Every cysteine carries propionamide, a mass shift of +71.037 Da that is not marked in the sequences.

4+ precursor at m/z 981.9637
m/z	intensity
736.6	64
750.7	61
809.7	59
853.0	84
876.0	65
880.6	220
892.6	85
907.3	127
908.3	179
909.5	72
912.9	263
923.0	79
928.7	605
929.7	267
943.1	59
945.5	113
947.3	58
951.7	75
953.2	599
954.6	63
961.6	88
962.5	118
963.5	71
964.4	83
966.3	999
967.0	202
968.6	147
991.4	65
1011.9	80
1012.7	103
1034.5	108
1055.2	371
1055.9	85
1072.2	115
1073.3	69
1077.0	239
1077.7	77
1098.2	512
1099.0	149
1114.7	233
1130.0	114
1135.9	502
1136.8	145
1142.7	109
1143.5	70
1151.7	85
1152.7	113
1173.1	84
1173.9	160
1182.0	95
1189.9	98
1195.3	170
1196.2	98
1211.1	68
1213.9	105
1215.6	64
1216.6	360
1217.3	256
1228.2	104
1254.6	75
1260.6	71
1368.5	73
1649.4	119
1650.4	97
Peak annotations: 1072.2 is y20 2+, 1213.9 is y23 2+, 809.7 is y23 3+, 880.6 is y25 3+, 928.7 is y27 3+, 1055.2 is y30 3+, 1098.2 is y31 3+, 1135.9 is y32 3+, 1216.6 is y34 3+, 1142.7 is b9, 1228.2 is b23 2+, 1649.4 is b31 2+, 1143.5 is b9 13C
Possible peptides:
- FMELLEEIHGSGRPGEGQGPM[Oxidation]GEYGPPPSEDLPSRR: low
- FM[Oxidation]ELLEEIHGSGRPGEGQGPMGEYGPPPSEDLPSRR: very low
Neutral mass: 3923.826 Da

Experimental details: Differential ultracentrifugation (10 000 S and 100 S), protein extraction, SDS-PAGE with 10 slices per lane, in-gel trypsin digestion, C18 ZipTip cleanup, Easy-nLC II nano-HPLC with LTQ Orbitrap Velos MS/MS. The sample: run type: fraction series; organism: Methanosaeta and Candidatus Velamenicoccus archaeovorus (enrichment culture); material: cells; medium: methanogenic medium with limonene as carbon source; fraction: gel slice 10. The proteins were cleaved with trypsin. MS instrument: LTQ Orbitrap Velos | fragmentation: CID. Fragment tolerance: 0.5 m/z.